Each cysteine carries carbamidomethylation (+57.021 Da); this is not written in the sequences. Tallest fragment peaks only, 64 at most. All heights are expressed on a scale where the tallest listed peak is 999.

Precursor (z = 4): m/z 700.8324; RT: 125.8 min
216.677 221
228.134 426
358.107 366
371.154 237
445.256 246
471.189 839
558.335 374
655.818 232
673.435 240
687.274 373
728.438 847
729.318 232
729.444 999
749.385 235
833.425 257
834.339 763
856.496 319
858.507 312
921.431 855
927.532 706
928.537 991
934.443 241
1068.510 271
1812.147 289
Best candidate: DAHDTFFVSDPAISTKFPEDYLER (90%)
PTMs: none; Formula: C127H182N30O42; Monoisotopic mass: 2799.3028 Da; Bonds covered: 7 of 23; Observed mass: 2799.300 Da; Stretches of unproven order: D1-F6, S9-D10, P11-A12, I13-K16, P18-R24
Ions assigned: 921.431 y7, 1068.510 y8, 749.385 y12^2, 833.425 y14^2, 934.443 y16^2, 687.274 b6, 834.339 b7, 371.154 SDPA internal

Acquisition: Sample organism: Caenorhabditis elegans. The study asks how C. elegans encodes a learned salt concentration, and seeks neuronal targets of the kinase PKC-1. Neuron-specific proteins were biotinylated by pan-neuronal TurboID and enriched with streptavidin. Total and phosphopeptide profiles were then compared between pkc-1 loss-of-function mutants and worms expressing gain-of-function pkc-1 pan-neuronally, in triplicate. Young adult worms sonicated in PTS buffer; biotinylated proteins enriched on streptavidin agarose; reduced, alkylated, trypsin digested, detergent removed, C18 desalted. Recorded for this sample: material: whole animals, neuronal proteins labelled by TurboID; genotype: pan-neuronal pkc-1(A160E) gain of function; pan-neuronal TurboID; time: young adult; extract: streptavidin-enriched proteins, total peptides. Protease: trypsin. Measured on Q Exactive HF (HCD).